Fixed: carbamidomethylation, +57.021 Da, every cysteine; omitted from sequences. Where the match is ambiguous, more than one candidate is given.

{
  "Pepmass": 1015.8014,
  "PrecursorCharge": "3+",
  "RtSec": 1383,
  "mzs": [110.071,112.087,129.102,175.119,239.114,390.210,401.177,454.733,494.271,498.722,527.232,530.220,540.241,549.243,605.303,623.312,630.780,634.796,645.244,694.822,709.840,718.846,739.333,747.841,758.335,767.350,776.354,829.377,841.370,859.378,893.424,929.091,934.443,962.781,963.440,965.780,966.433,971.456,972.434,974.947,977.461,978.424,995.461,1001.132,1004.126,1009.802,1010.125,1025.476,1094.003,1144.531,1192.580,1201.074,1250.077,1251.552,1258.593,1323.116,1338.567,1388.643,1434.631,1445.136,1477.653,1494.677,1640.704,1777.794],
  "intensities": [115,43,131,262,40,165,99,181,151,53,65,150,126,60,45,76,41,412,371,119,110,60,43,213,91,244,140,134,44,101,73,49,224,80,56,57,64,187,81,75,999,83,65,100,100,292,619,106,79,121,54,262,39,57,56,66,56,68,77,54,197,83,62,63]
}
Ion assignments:
ion	m/z
immonium H	110.071
immonium R-NH3	112.087
y1	175.119
int. TH	239.114
y6(2+)	390.210
b3	401.177
y7(2+)	454.733
y4	494.271
b8(2+)	498.722
b4	530.220
b9-H2O(2+)	540.241
b9(2+)	549.243
y5-H2O	605.303
y5	623.312
b10(2+)	630.780
y11(2+)	634.796
b5	645.244
b11(2+)	694.822
y13-NH3(2+)	739.333
y13(2+)	747.841
b6	758.335
b12-H2O(2+)	767.350
b12(2+)	776.354
y14(2+)	829.377
b7-H2O	841.370
b7	859.378
y15(2+)	893.424
y23(3+)	934.443
y16-NH3(2+)	966.433
y16(2+)	974.947
y24(3+)	977.461
b8-H2O	978.424
p-H2O(3+)	1009.802
p-NH3(3+)	1010.125
y17(2+)	1025.476
y18(2+)	1094.003
y19(2+)	1144.531
y20(2+)	1201.074
y21-NH3(2+)	1250.077
y11-NH3	1251.552
y21(2+)	1258.593
y22(2+)	1323.116
b11	1388.643
y13-NH3	1477.653
y13	1494.677
y14-NH3	1640.704
b14	1777.794
Candidates:
  DEREDITHTYKYPEGSSEEREAFTR, probability 0.99
Mods: none; Chemical formula: C129H193N37O49; Monoisotopic mass: 3044.3748 Da; Mass error: +2.5 ppm; Share of listed intensity explained: 84%; Bond coverage: 18 of 24; Protein match: Protein-glutamine gamma-glutamyltransferase 2 (TGM2, P21980); Residues: 434-458; Protein's organism: Homo sapiens; Neutral mass: 3044.382 Da

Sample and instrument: The biological source of the sample is Homo sapiens. Experimental condition: strain: SW480; material: cells; extract: cytoplasmic fraction; treatment: KP772; method: shotgun LC-MS/MS, Q Exactive. Digestion of the proteins employed trypsin. How were the ions fragmented? By HCD.